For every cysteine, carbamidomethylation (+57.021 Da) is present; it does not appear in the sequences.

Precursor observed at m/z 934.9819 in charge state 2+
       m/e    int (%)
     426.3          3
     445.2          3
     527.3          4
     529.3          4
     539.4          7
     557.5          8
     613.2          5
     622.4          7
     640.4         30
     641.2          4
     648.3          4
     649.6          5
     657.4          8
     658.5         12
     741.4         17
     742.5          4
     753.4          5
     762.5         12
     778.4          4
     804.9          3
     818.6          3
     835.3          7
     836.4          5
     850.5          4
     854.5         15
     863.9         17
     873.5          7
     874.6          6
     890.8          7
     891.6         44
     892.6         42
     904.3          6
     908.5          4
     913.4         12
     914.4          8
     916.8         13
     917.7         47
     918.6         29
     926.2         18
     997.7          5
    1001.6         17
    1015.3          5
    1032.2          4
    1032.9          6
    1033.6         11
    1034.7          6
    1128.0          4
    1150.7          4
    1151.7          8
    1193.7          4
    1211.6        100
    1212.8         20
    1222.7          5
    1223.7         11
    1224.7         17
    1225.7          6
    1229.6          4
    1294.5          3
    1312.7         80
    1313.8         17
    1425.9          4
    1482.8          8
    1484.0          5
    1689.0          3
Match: LSDAGITPLFLTSQEDR[+6.0201]
Est. probability: 99%
Modifications: a heavy SILAC label on R17; Share of listed intensity explained: 49%; Bonds covered: 9 of 16; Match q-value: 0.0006; From protein: Collagen alpha-3(VI) chain (Col6a3, E9PWQ3); Precursor neutral mass: 1867.949 Da
Ion assignments: 426.3 -> b5-H2O; 529.3 -> a6; 539.4 -> b6-H2O; 557.5 -> b6; 622.4 -> y5-H2O; 640.4 -> y5 or b7-H2O; 658.5 -> b7; 741.4 -> y6; 742.5 -> y6 M+1; 850.5 -> b9-H2O; 854.5 -> y7; 926.2 -> p-H2O 2+; 997.7 -> b10-H2O; 1001.6 -> y8; 1193.7 -> y10-H2O; 1211.6 -> y10; 1212.8 -> y10 M+1; 1229.6 -> b12; 1312.7 -> y11; 1313.8 -> y11 M+1; 1425.9 -> y12; 1482.8 -> y13; 1484.0 -> y13 M+1; 1689.0 -> b16

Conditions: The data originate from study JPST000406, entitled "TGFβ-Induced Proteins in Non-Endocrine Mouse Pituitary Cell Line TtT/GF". Taxon: Mus musculus. Experimental condition: strain: TtT/GF; material: cultured cells; silac mix: vehicle (light) and TGFβ (heavy); fraction: fraction 2. Proteolysis: trypsin. The data come from LTQ Orbitrap. Expect fragment mass errors of up to 0.5 m/z.